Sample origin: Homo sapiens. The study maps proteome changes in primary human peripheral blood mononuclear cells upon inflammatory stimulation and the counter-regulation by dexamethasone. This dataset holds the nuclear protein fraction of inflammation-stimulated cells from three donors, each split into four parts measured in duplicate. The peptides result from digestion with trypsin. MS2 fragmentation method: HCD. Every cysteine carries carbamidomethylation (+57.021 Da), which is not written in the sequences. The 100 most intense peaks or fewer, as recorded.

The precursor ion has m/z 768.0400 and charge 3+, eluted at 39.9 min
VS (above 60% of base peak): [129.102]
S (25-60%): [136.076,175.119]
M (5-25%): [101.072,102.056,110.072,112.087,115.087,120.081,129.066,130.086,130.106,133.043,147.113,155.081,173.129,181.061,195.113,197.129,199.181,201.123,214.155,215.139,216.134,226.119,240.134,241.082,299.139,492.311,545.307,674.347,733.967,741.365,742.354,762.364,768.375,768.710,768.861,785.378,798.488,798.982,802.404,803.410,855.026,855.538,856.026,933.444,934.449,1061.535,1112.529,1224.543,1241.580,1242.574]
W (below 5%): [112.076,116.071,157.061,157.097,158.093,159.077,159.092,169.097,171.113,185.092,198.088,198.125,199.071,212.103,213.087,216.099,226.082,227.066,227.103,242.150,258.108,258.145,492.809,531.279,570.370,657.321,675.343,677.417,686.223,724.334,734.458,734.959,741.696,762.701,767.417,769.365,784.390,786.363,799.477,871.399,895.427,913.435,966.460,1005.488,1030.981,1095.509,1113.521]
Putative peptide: QLQEREAGAEEKMQEQLER
Assignment confidence: secure, 99%
Modifications: none; Chemical formula: C93H156N30O36S; Error: -1.6 ppm; Share of listed intensity explained: 31%; Backbone bonds with an ion: 10 of 18; Taxon: Homo sapiens; Observed mass: 2301.098 Da
Peak assignments: 101.072 [a_1], 102.056 [imm(E)], 112.087 [imm(R-NH3)], 158.093 [y_1-NH3], 175.119 [y_1], 214.155 [a_2], 242.150 [b_2], 258.108 [int. EAG], 531.279 [y_8++], 545.307 [y_4], 657.321 [y_5-NH3], 674.347 [y_5], 724.334 [y_12++], 742.354 [b_13-NH3++], 762.364 [parent-NH3+++], 762.701 [parent-NH3+++ 13C], 784.390 [b_6], 785.378 [y_6-NH3], 802.404 [y_6], 803.410 [y_6 13C], 895.427 [b_8-NH3], 933.444 [y_7], 934.449 [y_7 13C], 966.460 [b_9-NH3], 1030.981 [y_17++], 1061.535 [y_8], 1095.509 [b_10-NH3], 1112.529 [b_10], 1224.543 [b_11-NH3], 1241.580 [b_11], 1242.574 [b_11 13C]